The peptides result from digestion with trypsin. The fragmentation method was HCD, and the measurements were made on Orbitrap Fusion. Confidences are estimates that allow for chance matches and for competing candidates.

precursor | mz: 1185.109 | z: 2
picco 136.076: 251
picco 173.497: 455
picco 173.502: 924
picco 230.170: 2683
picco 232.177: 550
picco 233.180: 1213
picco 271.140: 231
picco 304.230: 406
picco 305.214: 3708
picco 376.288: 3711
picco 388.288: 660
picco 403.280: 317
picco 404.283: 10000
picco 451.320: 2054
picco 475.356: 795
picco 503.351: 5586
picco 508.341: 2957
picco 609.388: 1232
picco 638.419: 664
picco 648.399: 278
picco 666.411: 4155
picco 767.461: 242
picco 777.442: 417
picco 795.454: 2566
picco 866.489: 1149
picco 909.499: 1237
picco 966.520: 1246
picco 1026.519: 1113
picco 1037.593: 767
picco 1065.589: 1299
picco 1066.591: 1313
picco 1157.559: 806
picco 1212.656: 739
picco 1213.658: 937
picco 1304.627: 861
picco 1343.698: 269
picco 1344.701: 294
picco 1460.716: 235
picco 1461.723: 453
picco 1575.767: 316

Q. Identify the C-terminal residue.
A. Lysine (K).

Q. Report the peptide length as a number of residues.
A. It contains 16 residues.

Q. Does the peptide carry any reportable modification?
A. Yes, this peptide carries a TMTpro tag on the N-terminus, carbamidomethylation on C10 and a TMTpro tag on K16.

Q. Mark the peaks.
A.
* 404.283 = b1
* 503.351 = b2
* 666.411 = b3
* 376.288 = a1
* 305.214 = whole tag
* 508.341 = y2
* 795.454 = b4
* 451.320 = y1
* 1066.591 = b7 13C
* 1065.589 = b7
* 966.520 = b6
* 909.499 = b5
* 609.388 = y3
* 866.489 = y6
* 1026.519 = y7
* 1213.658 = b8 13C
* 1304.627 = y9
* 1157.559 = y8
* 475.356 = a2
* 1037.593 = a7
* 1212.656 = b8
* 638.419 = a3
* 777.442 = b4-18
* 1344.701 = b9 13C
* 648.399 = b3-18
* 1343.698 = b9
* 136.076 = immonium Y
* 767.461 = a4
* 1460.716 = y11
* 271.140 = internal-NGV

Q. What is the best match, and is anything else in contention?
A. [+304.2071]-VVYENGVFMC[+57.0215]AEGTGK[+304.2071] (99%)